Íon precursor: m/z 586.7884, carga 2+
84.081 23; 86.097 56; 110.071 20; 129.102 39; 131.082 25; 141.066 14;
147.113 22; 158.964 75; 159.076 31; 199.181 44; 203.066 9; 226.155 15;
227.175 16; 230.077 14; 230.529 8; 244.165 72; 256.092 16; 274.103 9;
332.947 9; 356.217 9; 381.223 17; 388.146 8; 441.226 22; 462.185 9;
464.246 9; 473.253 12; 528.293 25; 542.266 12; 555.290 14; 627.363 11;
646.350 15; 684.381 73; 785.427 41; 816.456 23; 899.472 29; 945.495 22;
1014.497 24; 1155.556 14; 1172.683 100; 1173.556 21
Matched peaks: 84.081 (K-NH3 immonium); 110.071 (H immonium); 129.102 (y1-H2O); 131.082 (a2); 141.066 (b2-H2O); 147.113 (y1); 159.076 (b2); 203.066 (SD internal); 226.155 (y2-H2O); 230.077 (DN internal); 244.165 (y2); 256.092 (b3-H2O); 274.103 (b3); 381.223 (y3); 388.146 (b4); 441.226 (GVFH internal); 528.293 (y4); 542.266 (y10-H2O 2+); 627.363 (y5); 684.381 (y6); 785.427 (y7); 899.472 (y8); 1014.497 (y9)
Best candidate: ASDNTGVFHPK (confidence 99%)
Modified residues: none | Chemical formula: C51H77N15O17 | Share of listed intensity explained: 56% | Backbone bonds with an ion: 9 of 10 | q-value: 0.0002 | Protein match: Uncharacterized protein (NVIE_020090, A0A060HM57) | Position in protein: 85-95 | Species: Nitrososphaera viennensis | Measured neutral mass: 1171.562 Da

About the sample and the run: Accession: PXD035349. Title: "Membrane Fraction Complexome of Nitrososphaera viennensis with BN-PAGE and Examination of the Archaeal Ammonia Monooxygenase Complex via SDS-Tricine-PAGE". The sample under study is from Nitrososphaera viennensis EN76. Sample conditions: strain: EN76; material: membrane fraction; medium: freshwater medium with ammonium chloride and pyruvate; setting: continuous bioreactor culture; extract: n-dodecyl-beta-D-maltoside solubilised membrane proteins, gel bands. Digestion of the proteins employed trypsin. MS used: Q Exactive HF. Fragment peaks have been charge-reduced to 1+ wherever their charge could be determined.